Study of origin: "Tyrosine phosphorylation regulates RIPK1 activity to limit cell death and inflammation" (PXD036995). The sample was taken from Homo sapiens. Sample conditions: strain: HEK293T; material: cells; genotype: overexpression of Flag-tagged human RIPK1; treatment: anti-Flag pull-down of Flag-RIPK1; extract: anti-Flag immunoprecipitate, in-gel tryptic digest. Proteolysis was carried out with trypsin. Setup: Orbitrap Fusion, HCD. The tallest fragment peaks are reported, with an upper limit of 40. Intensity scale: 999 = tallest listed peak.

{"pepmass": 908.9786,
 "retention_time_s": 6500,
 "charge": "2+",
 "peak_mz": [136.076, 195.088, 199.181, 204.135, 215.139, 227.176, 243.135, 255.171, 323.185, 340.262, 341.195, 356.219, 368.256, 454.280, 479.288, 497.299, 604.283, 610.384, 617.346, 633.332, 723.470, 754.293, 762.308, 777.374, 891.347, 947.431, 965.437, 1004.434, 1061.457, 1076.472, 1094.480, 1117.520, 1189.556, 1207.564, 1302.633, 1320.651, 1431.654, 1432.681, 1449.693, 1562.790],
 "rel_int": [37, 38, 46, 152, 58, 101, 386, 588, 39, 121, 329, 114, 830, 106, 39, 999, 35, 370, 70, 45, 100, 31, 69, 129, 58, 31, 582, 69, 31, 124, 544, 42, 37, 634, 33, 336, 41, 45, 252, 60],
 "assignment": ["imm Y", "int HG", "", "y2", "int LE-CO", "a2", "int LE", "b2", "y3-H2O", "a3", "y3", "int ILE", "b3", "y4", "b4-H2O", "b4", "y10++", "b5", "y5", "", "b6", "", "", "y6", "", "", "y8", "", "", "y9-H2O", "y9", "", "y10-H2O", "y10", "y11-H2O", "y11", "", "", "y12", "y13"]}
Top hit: (fo)-IILEIIEGMC(cam)YLHGK - 0.90
Modified residues: formylation on the N-terminus and carbamidomethylation on C10
Calculated monoisotopic mass: 1815.9263 Da
Backbone bonds with an ion: 11 of 14
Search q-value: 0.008
From protein: Receptor-interacting serine/threonine-protein kinase 1 (RIPK1, Q13546)
Residues: 118-132
Taxon: Homo sapiens